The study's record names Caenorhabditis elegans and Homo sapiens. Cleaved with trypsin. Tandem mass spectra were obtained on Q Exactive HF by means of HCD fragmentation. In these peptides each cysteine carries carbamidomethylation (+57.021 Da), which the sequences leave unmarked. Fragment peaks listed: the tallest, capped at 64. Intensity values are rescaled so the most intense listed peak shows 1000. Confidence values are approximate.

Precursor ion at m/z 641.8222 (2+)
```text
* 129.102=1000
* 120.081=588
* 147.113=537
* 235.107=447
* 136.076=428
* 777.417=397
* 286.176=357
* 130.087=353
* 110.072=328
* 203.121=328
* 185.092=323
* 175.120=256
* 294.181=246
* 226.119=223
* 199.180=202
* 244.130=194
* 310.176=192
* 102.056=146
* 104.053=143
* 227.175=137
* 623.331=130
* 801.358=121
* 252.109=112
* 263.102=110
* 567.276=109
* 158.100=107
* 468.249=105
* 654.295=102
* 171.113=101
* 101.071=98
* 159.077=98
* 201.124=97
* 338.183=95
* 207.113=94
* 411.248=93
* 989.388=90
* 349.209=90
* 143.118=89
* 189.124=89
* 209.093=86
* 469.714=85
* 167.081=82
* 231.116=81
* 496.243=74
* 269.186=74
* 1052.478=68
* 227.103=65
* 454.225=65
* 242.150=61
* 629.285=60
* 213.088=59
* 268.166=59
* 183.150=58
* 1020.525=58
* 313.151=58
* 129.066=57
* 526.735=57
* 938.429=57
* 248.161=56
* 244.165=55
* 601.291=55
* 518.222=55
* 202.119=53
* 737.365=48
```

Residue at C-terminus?
Lysine, symbol K.

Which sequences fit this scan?
DFDKPLAGEYK
Confidence: 99%
Competing matches: none in contention

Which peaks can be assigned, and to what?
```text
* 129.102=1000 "y1-18"
* 120.081=588 "imm(F)"
* 147.113=537 "y1"
* 235.107=447 "a2"
* 136.076=428 "imm(Y)"
* 777.417=397 "y7"
* 286.176=357 "n/a"
* 130.087=353 "y1-17"
* 110.072=328 "n/a"
* 203.121=328 "n/a"
* 185.092=323 "n/a"
* 175.120=256 "n/a"
* 294.181=246 "n/a"
* 226.119=223 "n/a"
* 199.180=202 "n/a"
* 244.130=194 "n/a"
* 310.176=192 "y2"
* 102.056=146 "imm(E)"
* 104.053=143 "n/a"
* 227.175=137 "n/a"
* 623.331=130 "n/a"
* 801.358=121 "n/a"
* 252.109=112 "n/a"
* 263.102=110 "b2"
* 567.276=109 "y5"
* 158.100=107 "n/a"
* 468.249=105 "n/a"
* 654.295=102 "n/a"
* 171.113=101 "n/a"
* 101.071=98 "n/a"
* 159.077=98 "n/a"
* 201.124=97 "n/a"
* 338.183=95 "n/a"
* 207.113=94 "n/a"
* 411.248=93 "n/a"
* 989.388=90 "n/a"
* 349.209=90 "n/a"
* 143.118=89 "n/a"
* 189.124=89 "n/a"
* 209.093=86 "n/a"
* 469.714=85 "n/a"
* 167.081=82 "n/a"
* 231.116=81 "n/a"
* 496.243=74 "y4"
* 269.186=74 "n/a"
* 1052.478=68 "n/a"
* 227.103=65 "n/a"
* 454.225=65 "n/a"
* 242.150=61 "internal LAG"
* 629.285=60 "n/a"
* 213.088=59 "n/a"
* 268.166=59 "n/a"
* 183.150=58 "n/a"
* 1020.525=58 "y9"
* 313.151=58 "n/a"
* 129.066=57 "n/a"
* 526.735=57 "n/a"
* 938.429=57 "n/a"
* 248.161=56 "n/a"
* 244.165=55 "n/a"
* 601.291=55 "n/a"
* 518.222=55 "n/a"
* 202.119=53 "n/a"
* 737.365=48 "n/a"
```

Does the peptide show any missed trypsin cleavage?
None present.

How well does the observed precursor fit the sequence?
Against the calculated m/z of 641.8193, the error is +4.5 ppm.

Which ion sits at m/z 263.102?
Ion b2 is the peak at m/z 263.102: the first 2 residues (DF), charge 1+.

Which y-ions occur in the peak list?
y1, y2, y4, y5, y7 and y9.